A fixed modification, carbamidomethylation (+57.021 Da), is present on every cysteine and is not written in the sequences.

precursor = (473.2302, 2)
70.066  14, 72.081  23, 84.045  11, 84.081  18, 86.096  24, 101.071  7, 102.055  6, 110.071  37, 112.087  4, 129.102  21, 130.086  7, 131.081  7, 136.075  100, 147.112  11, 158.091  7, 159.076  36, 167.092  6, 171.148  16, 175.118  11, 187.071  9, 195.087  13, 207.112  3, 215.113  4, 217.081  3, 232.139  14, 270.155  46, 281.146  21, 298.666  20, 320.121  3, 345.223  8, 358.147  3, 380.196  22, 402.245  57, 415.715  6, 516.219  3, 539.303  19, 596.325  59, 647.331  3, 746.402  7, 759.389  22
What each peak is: 175.118 [y1+ +R], 232.139 [y2+ +G], 345.223 [y3+ +I], 402.245 [y4+ +G], 539.303 [y5+ +H], 270.155 [y5++], 596.325 [y6+ +G], 298.666 [y6++], 759.389 [y7+ +Y], 380.196 [y7++], 415.715 [y8++ +A], 187.071 [b2+ +DA], 158.091 [y1-NH3+], 215.113 [y2-NH3+], 159.076 [a2+], 167.092 [int(GH-CO)], 195.087 [int(GH)], 358.147 [int(YGH)], 86.096 [immonium L/I], 110.071 [immonium H], 112.087 [immonium R-NH3], 136.075 [immonium Y]
Suggested sequence: DAYGHGIGR, probability 0.99
Mods: none
Elemental formula: C40H60N14O13
Calculated mass: 944.4464 Da
Error: -0.6 ppm
Intensity explained: 74%
Bonds covered: 8 of 8
Species: Mytilus edulis
Stretches of unproven order: none

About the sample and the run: Sampled organism(s): Mytilus edulis. Sample conditions: material: digestive gland mitochondria; extract: phosphoprotein enrichment; treatment: normoxic control. The protein sample was treated with trypsin for digestion. Acquired on Q Exactive.